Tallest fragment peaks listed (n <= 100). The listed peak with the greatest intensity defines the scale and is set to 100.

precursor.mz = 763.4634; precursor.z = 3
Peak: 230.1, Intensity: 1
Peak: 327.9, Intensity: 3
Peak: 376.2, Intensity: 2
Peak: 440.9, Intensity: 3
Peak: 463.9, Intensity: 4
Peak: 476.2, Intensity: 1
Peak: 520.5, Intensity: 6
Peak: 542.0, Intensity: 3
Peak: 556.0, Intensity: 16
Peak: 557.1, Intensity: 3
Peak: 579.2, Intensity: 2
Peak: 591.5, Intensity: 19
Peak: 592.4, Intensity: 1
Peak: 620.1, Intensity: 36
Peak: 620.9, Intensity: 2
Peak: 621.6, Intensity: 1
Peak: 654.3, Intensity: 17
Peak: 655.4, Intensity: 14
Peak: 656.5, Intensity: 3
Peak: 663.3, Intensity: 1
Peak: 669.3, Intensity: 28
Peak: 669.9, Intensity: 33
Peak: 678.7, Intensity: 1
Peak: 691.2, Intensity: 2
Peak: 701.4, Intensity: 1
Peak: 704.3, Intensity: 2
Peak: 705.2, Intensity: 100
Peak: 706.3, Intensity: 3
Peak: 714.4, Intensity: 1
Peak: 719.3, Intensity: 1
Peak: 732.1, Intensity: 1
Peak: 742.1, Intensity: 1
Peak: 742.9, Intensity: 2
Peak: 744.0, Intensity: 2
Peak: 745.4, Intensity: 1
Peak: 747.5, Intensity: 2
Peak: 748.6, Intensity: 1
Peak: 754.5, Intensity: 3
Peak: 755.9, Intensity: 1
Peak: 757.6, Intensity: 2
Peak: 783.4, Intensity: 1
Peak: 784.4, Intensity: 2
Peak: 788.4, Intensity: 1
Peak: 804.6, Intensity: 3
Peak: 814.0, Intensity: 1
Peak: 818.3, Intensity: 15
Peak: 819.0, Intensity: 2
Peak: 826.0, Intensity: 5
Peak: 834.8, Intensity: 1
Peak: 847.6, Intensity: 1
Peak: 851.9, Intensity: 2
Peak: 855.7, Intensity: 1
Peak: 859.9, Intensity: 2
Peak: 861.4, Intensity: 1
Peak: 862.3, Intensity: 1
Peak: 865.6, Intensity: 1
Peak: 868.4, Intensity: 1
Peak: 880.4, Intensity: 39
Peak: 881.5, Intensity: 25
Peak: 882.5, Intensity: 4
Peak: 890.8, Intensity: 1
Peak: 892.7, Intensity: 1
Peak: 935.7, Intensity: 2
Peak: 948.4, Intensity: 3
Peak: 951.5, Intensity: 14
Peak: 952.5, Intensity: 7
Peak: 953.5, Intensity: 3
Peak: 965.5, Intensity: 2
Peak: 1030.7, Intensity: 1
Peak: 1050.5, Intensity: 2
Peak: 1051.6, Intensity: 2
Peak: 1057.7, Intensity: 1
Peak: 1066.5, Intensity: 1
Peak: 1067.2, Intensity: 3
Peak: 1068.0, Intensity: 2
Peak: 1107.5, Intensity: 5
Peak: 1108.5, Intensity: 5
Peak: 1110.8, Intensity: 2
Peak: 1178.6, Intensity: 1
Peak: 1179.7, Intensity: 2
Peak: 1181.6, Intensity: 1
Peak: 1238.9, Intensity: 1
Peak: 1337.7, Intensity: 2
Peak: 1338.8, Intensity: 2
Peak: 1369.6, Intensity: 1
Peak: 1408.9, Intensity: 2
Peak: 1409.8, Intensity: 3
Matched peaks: b10++ 705.2; y8 880.4; b8++ 620.1; b9++ 669.9; y8 iso1 881.5; b7++ 591.5; y6 654.3; b6++ 556.0; b12++ 818.3; y9 951.5; y9 iso1 952.5; b5++ 520.5; y11 1107.5; b4++ 463.9; y8++ 440.9; y6++ 327.9; b10 1408.9; b9 1337.7; b9 iso1 1338.8
Candidate sequences:
1. [TMT6plex]-K[TMT6plex]LPELAAGVAPEPPLATR (confidence 99%)
PTMs: a TMT 6/10/11-plex tag on the N-terminus and a TMT 6/10/11-plex tag on K1
Bonds covered: 8 of 17
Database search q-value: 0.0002
Organism: Homo sapiens
Neutral mass: 2287.368 Da

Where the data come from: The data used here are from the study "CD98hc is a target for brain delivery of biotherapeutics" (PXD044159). organism=Homo sapiens. Protease: trypsin. The measurements used Orbitrap Fusion as the mass spectrometer and CID for fragmentation. Low-resolution MS/MS; allow 0.5 m/z on fragment masses.